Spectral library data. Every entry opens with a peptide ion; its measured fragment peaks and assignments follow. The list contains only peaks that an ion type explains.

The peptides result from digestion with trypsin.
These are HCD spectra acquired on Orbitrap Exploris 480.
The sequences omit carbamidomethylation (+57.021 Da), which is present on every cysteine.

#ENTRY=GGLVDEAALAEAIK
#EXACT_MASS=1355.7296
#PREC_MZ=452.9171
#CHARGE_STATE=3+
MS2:
'102.055': 143 = immonium E
'115.051': 79 = b2
'129.102': 269 = y1-H2O
'130.086': 131 = y1-NH3
'147.113': 375 = y1
'228.134': 228 = b3
'260.196': 152 = y2
'272.124': 237 = internal-EAA
'314.172': 57 = internal-LAE
'316.115': 110 = internal-DEA
'322.700': 65 = y6 2+
'327.202': 65 = b4
'331.234': 161 = y3
'344.147': 54 = internal-VDE
'385.209': 164 = internal-GLVD
'460.280': 220 = y4
'531.314': 999 = y5
'571.277': 109 = b6
'642.305': 147 = b7
'644.403': 546 = y6
'713.345': 108 = b8
'715.436': 384 = y7
'786.470': 151 = y8
'915.516': 79 = y9
'1030.541': 94 = y10
END
Confidence: 0.99

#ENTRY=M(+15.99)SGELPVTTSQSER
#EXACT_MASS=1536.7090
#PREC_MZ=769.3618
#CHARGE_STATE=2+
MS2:
'112.087': 39 = immonium R-NH3
'175.118': 177 = y1
'197.128': 40 = internal-PV
'207.080': 40 = a2
'235.073': 171 = b2
'340.186': 50 = internal-ELP
'387.190': 47 = internal-SGEL
'403.130': 44 = b4-H2O
'421.137': 307 = b4
'534.223': 154 = b5
'707.336': 69 = y6
'808.390': 136 = y7
'1004.498': 999 = y9
'1117.591': 113 = y10
'1246.626': 46 = y11
END
Confidence: 0.99